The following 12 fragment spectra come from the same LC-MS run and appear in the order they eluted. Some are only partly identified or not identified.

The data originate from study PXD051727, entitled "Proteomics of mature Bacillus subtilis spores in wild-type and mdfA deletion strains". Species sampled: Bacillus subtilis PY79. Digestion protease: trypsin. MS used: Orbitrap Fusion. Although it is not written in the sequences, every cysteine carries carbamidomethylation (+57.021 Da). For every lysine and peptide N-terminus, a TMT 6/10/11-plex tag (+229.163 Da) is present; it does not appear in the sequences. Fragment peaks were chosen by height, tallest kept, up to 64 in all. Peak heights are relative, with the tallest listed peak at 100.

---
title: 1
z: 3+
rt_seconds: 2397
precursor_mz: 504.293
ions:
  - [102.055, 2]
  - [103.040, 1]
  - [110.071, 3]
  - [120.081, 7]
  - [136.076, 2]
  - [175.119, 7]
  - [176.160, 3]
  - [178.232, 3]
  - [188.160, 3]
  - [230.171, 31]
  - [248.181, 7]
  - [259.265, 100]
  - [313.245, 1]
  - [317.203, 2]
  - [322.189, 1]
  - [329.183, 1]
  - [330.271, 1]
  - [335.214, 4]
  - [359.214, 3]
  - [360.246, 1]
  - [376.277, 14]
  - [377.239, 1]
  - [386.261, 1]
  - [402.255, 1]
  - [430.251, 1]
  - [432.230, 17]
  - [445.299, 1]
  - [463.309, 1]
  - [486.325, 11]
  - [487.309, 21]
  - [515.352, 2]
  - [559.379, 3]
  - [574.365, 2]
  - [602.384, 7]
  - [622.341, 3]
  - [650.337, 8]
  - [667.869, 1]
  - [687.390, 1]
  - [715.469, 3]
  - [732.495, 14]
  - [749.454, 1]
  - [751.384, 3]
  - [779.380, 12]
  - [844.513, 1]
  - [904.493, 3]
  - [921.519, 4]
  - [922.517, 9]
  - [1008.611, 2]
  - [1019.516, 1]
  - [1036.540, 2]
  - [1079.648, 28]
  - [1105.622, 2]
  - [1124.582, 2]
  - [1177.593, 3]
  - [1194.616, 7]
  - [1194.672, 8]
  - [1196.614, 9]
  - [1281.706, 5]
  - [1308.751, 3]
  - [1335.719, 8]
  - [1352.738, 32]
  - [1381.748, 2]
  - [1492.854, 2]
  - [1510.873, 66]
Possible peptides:
* SN(+0.98)AFEISKR - confident
Fragment assignments: y1 = 175.119, y4 = 732.495, y6 = 1008.611, y7 = 1079.648, y8 = 1194.672, b1 = 317.203, b2 = 432.230, b4 = 650.337, b5 = 779.380, y2-NH3 = 515.352, y3-NH3 = 602.384, y4-NH3 = 715.469, y5-NH3 = 844.513, a4 = 622.341, a5 = 751.384, prec = 1510.873, immonium E = 102.055, immonium F = 120.081, whole tag = 230.171

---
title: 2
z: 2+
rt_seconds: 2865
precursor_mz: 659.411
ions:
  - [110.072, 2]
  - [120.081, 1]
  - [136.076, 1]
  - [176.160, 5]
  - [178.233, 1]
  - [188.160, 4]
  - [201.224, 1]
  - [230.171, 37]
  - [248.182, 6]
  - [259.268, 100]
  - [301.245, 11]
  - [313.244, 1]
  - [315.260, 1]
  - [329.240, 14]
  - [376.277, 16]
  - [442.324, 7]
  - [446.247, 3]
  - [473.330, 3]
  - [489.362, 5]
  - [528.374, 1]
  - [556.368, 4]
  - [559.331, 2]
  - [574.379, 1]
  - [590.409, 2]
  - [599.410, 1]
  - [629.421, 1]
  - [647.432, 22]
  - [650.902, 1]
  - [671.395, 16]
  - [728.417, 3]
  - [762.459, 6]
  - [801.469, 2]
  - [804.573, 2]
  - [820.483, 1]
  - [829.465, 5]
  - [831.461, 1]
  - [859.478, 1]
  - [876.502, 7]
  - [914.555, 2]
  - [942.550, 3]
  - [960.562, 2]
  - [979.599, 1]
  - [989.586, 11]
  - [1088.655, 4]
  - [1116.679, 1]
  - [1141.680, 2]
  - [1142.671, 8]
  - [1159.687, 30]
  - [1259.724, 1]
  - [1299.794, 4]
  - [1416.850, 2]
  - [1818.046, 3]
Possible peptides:
* VLNN(+0.98)GTLK - confident
Fragment assignments: y1 = 376.277, y2 = 489.362, y3 = 590.409, y4 = 647.432, y5 = 762.459, y6 = 876.502, y7 = 989.586, b1 = 329.240, b2 = 442.324, b3 = 556.368, b4 = 671.395, b5 = 728.417, b6 = 829.465, b7 = 942.550, y4-H2O = 629.421, y6-NH3 = 859.478, a1 = 301.245, a3 = 528.374, a6 = 801.469, a7 = 914.555, prec-NH3++ = 650.902, whole tag = 230.171

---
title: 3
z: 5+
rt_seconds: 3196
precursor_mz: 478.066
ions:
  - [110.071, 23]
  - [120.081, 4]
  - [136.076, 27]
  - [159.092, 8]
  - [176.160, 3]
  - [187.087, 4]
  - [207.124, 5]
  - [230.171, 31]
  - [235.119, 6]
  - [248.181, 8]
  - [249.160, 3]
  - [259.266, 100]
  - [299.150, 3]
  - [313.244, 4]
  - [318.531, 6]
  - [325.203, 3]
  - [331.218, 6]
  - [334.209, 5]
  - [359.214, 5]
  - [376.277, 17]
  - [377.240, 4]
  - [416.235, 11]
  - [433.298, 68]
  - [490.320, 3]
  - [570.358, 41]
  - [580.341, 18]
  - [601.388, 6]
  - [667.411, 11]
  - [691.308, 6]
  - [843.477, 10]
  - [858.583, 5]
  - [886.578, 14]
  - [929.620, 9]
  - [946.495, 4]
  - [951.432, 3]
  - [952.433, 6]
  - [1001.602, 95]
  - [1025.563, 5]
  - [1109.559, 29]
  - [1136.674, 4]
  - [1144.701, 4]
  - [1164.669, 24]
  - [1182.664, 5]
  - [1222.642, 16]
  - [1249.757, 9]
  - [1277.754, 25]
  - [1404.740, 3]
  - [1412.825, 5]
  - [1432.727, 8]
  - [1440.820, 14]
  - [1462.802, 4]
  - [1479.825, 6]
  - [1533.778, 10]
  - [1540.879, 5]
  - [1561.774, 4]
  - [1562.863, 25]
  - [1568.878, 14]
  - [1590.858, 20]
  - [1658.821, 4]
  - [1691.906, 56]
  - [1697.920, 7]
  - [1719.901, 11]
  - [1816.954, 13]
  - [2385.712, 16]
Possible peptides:
* EGLKDYLYQEPHGK and a sodium ion in place of a proton (+21.982 Da), position not fixed by the fragments - fairly confident
Fragment assignments: y1 = 376.277, y2 = 433.298, y3 = 570.358, y4 = 667.411, y4++ = 334.209, y6 = 946.495, y7 = 1109.559, y8 = 1222.642, b1 = 359.214, b2 = 416.235, b4 = 886.578, b5 = 1001.602, b6 = 1164.669, b7 = 1277.754, b8 = 1440.820, b9 = 1568.878, b10 = 1719.901, b11 = 1816.954, a1 = 331.218, a4 = 858.583, a6 = 1136.674, a7 = 1249.757, a8 = 1412.825, a9 = 1540.879, a10 = 1691.906, int(PH-CO) = 207.124, int(PH) = 235.119, immonium H = 110.071, immonium Y = 136.076, whole tag = 230.171

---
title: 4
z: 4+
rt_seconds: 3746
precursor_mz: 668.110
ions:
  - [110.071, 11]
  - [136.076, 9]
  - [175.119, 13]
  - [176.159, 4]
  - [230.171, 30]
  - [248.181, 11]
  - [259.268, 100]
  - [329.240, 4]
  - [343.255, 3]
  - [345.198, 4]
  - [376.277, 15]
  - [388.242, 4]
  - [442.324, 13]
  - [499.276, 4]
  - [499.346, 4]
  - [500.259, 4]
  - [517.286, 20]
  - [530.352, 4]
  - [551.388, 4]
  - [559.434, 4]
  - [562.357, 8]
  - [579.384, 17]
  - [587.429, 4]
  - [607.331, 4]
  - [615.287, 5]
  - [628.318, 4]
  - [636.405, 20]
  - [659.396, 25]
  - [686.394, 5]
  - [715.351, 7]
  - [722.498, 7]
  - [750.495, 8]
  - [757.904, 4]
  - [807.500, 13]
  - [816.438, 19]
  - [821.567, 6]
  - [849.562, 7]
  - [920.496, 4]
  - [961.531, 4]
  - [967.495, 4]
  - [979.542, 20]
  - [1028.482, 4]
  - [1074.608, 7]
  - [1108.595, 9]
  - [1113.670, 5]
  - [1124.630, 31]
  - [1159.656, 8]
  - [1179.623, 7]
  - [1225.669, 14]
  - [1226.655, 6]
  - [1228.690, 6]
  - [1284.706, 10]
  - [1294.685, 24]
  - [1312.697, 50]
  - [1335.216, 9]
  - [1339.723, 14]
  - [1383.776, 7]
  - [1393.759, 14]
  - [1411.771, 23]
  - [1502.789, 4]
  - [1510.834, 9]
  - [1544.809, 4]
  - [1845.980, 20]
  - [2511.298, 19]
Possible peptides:
* KYVCDTSVVLNDALDEGRR isolated at M+1 - confident
Fragment assignments: y1 = 175.119, y3 = 388.242, y4 = 517.286, y7 = 816.438, y14 = 1544.809, b1 = 587.429, b2 = 750.495, b3 = 849.562, b5 = 1124.630, b6 = 1225.669, b7 = 1312.697, b8 = 1411.771, b9 = 1510.834, y4-H2O = 499.276, y4-NH3 = 500.259, y5-NH3 = 615.287, y9-NH3 = 1028.482, b7-H2O = 1294.685, b8-H2O = 1393.759, a1 = 559.434, a2 = 722.498, a3 = 821.567, a7 = 1284.706, a8 = 1383.776, immonium Y = 136.076, whole tag = 230.171

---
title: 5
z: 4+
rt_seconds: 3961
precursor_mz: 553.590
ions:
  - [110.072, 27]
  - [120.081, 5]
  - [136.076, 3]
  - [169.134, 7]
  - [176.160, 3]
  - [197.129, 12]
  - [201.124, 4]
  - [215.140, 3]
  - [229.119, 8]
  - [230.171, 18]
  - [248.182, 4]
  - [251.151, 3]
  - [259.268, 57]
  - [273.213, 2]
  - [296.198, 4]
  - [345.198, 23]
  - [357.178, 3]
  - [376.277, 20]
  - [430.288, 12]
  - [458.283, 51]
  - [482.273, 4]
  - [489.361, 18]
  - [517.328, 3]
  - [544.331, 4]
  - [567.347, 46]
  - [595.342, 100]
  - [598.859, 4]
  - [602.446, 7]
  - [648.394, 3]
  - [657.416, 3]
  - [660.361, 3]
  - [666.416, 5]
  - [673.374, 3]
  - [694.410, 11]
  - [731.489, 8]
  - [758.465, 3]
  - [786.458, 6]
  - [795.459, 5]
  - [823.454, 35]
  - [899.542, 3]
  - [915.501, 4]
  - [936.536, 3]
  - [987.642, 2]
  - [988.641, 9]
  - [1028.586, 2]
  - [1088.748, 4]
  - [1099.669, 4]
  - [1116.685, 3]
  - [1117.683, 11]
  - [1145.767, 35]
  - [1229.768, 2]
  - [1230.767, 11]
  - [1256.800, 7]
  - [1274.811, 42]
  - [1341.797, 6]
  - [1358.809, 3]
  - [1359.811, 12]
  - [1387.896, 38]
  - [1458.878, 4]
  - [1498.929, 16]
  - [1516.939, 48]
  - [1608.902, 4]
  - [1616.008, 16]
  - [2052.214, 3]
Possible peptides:
* DLHVEIEGKEILK isolated at M+1 - confident
Fragment assignments: y1 = 376.277, y2 = 489.361, y3 = 602.446, y4 = 731.489, y5 = 1088.748, y6 = 1145.767, y7 = 1274.811, y8 = 1387.896, y9 = 1516.939, y10 = 1616.008, b1 = 345.198, b2 = 458.283, b3 = 595.342, b4 = 694.410, b5 = 823.454, b6 = 936.536, b10 = 1608.902, y7-H2O = 1256.800, y9-H2O = 1498.929, a2 = 430.288, a3 = 567.347, a4 = 666.416, a5 = 795.459, int(VE-CO) = 201.124, int(VE) = 229.119, int(LH) = 251.151, int(EGK) = 544.331, int(IEGK) = 657.416, int(EGKE) = 673.374, immonium H = 110.072, whole tag = 230.171

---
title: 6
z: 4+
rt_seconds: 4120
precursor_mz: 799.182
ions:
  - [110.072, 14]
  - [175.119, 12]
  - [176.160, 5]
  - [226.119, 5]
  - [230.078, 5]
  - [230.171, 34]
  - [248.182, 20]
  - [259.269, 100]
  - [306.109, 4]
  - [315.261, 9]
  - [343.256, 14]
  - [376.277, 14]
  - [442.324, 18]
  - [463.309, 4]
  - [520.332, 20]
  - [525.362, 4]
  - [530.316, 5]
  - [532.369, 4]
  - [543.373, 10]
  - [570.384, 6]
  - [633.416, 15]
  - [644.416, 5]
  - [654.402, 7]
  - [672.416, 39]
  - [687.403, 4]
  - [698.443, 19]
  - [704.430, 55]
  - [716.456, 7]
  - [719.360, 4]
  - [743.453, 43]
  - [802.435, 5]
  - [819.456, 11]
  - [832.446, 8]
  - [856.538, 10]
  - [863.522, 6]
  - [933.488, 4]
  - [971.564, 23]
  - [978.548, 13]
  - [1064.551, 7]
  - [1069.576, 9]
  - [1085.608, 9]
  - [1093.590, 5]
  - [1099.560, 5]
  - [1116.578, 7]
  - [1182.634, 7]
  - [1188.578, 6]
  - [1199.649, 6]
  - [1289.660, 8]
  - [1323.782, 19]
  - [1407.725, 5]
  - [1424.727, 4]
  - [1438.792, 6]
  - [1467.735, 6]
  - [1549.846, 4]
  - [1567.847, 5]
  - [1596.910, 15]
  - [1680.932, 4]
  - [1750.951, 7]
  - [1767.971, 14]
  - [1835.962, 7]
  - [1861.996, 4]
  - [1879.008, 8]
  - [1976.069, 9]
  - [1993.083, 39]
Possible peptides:
* LVTEALDNNPQSIEDFKN(+0.98)GKDR isolated at M+2 - fairly confident
Fragment assignments: y1 = 175.119, y4 = 704.430, y5 = 819.456, y7 = 1323.782, y9 = 1567.847, y10 = 1680.932, y11 = 1767.971, y13 = 1993.083, b1 = 343.256, b2 = 442.324, b3 = 543.373, b4 = 672.416, b5 = 743.453, b6 = 856.538, b7 = 971.564, b8 = 1085.608, b9 = 1199.649, y4-NH3 = 687.403, y5-NH3 = 802.435, y9-H2O = 1549.846, y11-NH3 = 1750.951, y12-NH3 = 1879.008, y13-NH3 = 1976.069, b3-H2O = 525.362, b4-H2O = 654.402, b9-NH3 = 1182.634, b11-NH3 = 1407.725, a1 = 315.261, a4 = 644.416, int(PQ) = 226.119, int(DN) = 230.078, int(KN(+0.98)G) = 530.316, whole tag = 230.171

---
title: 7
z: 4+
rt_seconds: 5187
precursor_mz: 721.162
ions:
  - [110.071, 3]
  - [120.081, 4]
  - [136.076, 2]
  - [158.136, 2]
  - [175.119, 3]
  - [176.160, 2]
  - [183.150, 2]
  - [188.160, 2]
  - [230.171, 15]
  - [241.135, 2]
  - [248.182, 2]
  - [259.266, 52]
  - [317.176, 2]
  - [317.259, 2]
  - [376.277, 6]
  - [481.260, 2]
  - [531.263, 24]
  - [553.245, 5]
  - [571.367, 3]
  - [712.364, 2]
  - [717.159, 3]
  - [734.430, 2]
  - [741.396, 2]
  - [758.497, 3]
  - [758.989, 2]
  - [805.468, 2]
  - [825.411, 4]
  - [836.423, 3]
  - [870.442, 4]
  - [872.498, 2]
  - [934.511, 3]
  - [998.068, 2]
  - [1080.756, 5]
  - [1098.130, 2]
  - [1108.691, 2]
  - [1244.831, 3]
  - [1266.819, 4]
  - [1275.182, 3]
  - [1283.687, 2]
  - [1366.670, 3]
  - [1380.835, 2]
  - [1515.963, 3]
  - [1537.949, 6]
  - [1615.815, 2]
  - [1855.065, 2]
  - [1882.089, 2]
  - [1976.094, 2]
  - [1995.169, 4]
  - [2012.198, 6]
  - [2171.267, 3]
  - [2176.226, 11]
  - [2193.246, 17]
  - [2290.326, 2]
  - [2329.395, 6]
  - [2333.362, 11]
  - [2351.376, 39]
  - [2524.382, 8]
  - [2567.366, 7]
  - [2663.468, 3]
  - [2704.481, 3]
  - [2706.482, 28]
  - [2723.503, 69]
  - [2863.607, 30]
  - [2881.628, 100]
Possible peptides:
* EGDPLEIFVDRDGEVILKK and a sodium ion in place of a proton (+21.982 Da), position not fixed by the fragments - tentative
Fragment assignments: y1 = 376.277, y7 = 1244.831, y9 = 1515.963, y13 = 2012.198, y16 = 2351.376, b3 = 531.263, b5 = 741.396, b6 = 870.442, b10 = 1366.670, y12-NH3 = 1882.089, y13-NH3 = 1995.169, y16-H2O = 2333.362, prec = 2881.628, immonium F = 120.081, whole tag = 230.171

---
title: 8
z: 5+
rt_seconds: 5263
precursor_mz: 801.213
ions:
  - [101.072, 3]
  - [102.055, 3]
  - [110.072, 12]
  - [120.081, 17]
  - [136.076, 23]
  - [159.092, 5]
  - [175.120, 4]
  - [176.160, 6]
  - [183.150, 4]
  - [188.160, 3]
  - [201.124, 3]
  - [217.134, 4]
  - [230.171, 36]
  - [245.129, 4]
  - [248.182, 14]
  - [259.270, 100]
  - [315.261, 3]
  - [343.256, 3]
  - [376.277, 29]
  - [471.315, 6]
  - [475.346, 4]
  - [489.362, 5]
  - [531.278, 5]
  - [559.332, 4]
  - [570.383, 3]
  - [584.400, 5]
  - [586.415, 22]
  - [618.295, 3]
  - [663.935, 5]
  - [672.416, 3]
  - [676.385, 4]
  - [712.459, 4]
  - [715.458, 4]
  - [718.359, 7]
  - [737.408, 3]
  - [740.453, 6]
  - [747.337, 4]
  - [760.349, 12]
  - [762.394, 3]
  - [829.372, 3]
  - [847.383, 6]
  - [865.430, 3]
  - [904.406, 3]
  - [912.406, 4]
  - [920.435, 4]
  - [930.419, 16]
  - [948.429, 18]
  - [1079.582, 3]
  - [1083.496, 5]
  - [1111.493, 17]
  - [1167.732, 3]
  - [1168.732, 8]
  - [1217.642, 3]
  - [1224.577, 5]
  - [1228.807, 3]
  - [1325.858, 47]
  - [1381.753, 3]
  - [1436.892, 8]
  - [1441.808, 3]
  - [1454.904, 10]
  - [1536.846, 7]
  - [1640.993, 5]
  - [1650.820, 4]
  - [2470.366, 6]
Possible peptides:
* WDNDSTYIQNPPFFEEM(+15.99)SVEPGKVEPLK isolated at M+2 - fairly confident
* WDNDSTYIQN(+0.98)PPFFEEM(+15.99)SVEPGKVEPLK isolated at M+1 - doubtful
Either deamidation, or the instrument picked a heavier isotope.
Fragment assignments under the best match: y1 = 376.277, y2 = 489.362, y3 = 586.415, y4 = 715.458, y7 = 1228.807, y8 = 1325.858, y9 = 1454.904, y11 = 1640.993, b2 = 531.278, b4 = 760.349, b5 = 847.383, b6 = 948.429, b7 = 1111.493, b8 = 1224.577, y9-H2O = 1436.892, y18-CH4SO = 2470.366, b5-H2O = 829.372, b6-H2O = 930.419, a6 = 920.435, a7 = 1083.496, int(PF-CO) = 217.134, int(PF) = 245.129, int(PPFFE) = 618.295, int(PGKVE) = 740.453, int(PPFFEE) = 747.337, immonium Q = 101.072, immonium E = 102.055, immonium F = 120.081, immonium Y = 136.076, immonium W = 159.092, whole tag = 230.171

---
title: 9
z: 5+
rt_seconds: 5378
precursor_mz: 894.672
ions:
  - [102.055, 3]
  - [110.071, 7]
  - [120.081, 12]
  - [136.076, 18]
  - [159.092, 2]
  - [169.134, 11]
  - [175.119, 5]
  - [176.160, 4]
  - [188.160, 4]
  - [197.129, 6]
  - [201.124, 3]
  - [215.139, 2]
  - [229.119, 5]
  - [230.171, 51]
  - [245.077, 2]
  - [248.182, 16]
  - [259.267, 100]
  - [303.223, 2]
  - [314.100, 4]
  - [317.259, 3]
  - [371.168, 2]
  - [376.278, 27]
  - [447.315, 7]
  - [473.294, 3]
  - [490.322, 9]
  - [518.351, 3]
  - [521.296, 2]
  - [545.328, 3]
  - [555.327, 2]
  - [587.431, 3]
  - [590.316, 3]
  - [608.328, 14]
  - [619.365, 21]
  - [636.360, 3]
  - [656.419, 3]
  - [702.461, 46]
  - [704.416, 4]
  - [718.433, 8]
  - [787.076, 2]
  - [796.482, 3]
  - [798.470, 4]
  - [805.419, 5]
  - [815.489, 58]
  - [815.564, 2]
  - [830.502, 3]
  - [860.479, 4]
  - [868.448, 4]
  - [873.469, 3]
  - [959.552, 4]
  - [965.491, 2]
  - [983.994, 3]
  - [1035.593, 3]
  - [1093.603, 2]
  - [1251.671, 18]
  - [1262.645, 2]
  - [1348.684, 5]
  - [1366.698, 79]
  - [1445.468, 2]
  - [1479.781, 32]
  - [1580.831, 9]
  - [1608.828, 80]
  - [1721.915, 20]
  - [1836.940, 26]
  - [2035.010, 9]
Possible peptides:
* KN(+0.98)GFETDDLEIDESAQYDKIGVFSYVPVENK isolated at M+2 - fairly confident
Fragment assignments: y1 = 376.278, y2 = 490.322, y3 = 619.365, y4 = 718.433, y5 = 815.489, b1 = 587.431, b2 = 702.461, b5 = 1035.593, b7 = 1251.671, b8 = 1366.698, b9 = 1479.781, b10 = 1608.828, b11 = 1721.915, b12 = 1836.940, y2-NH3 = 473.294, b8-H2O = 1348.684, b14-H2O = 2035.010, a10 = 1580.831, int(VP-CO) = 169.134, int(VP) = 197.129, int(DL-CO) = 201.124, int(DL) = 229.119, int(DE) = 245.077, int(YDK) = 636.360, immonium E = 102.055, immonium F = 120.081, immonium Y = 136.076, whole tag = 230.171

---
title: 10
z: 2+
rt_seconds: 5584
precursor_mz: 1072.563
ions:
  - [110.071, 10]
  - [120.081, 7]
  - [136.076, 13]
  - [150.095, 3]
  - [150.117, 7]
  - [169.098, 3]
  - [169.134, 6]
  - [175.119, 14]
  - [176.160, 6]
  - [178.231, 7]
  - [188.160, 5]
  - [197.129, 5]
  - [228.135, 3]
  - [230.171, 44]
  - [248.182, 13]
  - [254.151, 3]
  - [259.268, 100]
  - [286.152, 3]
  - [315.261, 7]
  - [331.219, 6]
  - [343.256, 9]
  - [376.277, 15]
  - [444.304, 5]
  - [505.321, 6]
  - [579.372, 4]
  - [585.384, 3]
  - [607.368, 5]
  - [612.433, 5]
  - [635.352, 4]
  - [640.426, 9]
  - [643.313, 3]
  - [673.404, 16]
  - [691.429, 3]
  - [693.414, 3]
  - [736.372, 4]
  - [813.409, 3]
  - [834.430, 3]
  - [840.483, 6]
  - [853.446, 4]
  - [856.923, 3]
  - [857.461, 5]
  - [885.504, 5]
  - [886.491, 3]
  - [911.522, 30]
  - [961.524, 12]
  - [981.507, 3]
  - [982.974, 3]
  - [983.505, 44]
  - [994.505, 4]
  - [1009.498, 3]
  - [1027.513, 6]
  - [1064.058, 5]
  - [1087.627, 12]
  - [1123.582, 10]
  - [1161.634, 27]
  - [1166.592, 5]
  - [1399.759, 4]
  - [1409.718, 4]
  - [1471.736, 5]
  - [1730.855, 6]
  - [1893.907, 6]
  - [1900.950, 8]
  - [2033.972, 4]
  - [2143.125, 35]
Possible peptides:
* ILENFDPIYDATVVQR + a sodium ion in place of a proton (+21.982 Da) (site open) - tentative
Fragment assignments: y1 = 175.119, y6 = 673.404, y10 = 1161.634, b1 = 343.256, b3 = 607.368, b6 = 983.505, b10 = 1471.736, y2-NH3 = 286.152, a1 = 315.261, a3 = 579.372, prec-NH3++ = 1064.058, immonium F = 120.081, immonium Y = 136.076, whole tag = 230.171

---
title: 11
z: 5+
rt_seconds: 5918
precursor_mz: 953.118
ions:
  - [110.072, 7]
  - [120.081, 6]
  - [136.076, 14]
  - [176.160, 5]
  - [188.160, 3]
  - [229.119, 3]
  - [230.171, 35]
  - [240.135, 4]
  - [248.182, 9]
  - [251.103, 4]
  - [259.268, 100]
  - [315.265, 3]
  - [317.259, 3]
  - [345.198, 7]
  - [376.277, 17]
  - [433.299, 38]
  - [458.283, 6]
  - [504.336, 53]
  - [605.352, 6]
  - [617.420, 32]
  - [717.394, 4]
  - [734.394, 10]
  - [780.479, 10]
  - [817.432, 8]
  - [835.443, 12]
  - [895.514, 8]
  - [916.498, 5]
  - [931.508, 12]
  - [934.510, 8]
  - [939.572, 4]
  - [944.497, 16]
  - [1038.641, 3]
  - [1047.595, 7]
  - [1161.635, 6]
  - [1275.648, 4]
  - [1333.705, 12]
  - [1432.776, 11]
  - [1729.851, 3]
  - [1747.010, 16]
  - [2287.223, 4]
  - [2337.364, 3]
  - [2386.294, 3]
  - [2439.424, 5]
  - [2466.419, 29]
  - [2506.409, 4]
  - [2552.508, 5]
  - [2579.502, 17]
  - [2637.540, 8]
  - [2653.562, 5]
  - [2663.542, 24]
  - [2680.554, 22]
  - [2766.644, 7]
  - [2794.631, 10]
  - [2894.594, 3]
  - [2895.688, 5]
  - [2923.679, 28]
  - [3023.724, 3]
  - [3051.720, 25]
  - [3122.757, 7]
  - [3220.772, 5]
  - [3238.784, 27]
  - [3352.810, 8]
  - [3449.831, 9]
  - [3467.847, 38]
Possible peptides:
* DLFETVLNVEKPKHELTIEEADNDLDGLN(+0.98)YLAGK isolated at M+1 - tentative
* DLFETVLNVEKPKHELTIEEADN(+0.98)DLDGLN(+0.98)YLAGK - doubtful
Either deamidation, or the instrument picked a heavier isotope.
Fragment assignments under the best match: y1 = 376.277, y2 = 433.299, y3 = 504.336, y4 = 617.420, y5 = 780.479, y6 = 895.514, b1 = 345.198, b2 = 458.283, b3 = 605.352, b4 = 734.394, b5 = 835.443, b6 = 934.510, b7 = 1047.595, b8 = 1161.635, b11 = 1747.010, b18 = 2794.631, b19 = 2923.679, b22 = 3238.784, b23 = 3352.810, b24 = 3467.847, b5-H2O = 817.432, b6-H2O = 916.498, b17-H2O = 2663.542, b22-H2O = 3220.772, b24-H2O = 3449.831, a18 = 2766.644, a19 = 2895.688, int(VE) = 229.119, immonium H = 110.072, immonium F = 120.081, immonium Y = 136.076, whole tag = 230.171

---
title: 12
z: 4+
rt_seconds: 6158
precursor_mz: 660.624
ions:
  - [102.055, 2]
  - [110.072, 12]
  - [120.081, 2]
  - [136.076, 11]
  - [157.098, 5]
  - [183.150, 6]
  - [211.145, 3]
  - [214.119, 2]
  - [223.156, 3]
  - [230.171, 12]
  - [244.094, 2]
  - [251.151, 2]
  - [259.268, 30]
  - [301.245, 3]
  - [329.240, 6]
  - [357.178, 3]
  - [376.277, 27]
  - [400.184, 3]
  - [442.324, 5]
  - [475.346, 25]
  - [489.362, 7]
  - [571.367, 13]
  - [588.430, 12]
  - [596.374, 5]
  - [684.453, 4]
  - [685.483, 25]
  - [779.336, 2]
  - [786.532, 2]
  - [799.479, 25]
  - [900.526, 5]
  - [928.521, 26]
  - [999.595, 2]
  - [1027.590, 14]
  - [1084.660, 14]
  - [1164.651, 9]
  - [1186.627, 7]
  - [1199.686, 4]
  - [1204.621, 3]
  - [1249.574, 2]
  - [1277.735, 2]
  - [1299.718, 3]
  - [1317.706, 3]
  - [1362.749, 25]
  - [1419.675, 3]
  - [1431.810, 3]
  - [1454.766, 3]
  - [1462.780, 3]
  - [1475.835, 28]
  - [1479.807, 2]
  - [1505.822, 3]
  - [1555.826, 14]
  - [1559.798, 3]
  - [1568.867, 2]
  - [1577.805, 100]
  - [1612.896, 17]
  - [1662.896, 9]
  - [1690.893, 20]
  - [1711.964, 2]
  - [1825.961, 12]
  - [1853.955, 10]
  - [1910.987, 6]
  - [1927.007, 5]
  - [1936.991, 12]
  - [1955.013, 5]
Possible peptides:
* VLELDEVHIYDLYTPLVK and a sodium ion in place of a proton (+21.982 Da), position not fixed by the fragments - fairly confident
Fragment assignments: y1 = 376.277, y2 = 475.346, y3 = 588.430, y4 = 685.483, y5 = 786.532, y8 = 1199.686, y9 = 1362.749, y10 = 1475.835, y11 = 1612.896, y12 = 1711.964, b1 = 329.240, b2 = 442.324, b3 = 571.367, b4 = 684.453, b5 = 799.479, b6 = 928.521, b7 = 1027.590, b8 = 1164.651, b9 = 1277.735, b11 = 1577.805, b12 = 1690.893, b13 = 1853.955, b14 = 1955.013, b11-H2O = 1559.798, b14-H2O = 1936.991, a1 = 301.245, a6 = 900.526, a7 = 999.595, a12 = 1662.896, a13 = 1825.961, a14 = 1927.007, int(PL-CO) = 183.150, int(PL) = 211.145, int(HI-CO) = 223.156, int(HI) = 251.151, immonium E = 102.055, immonium H = 110.072, immonium Y = 136.076, whole tag = 230.171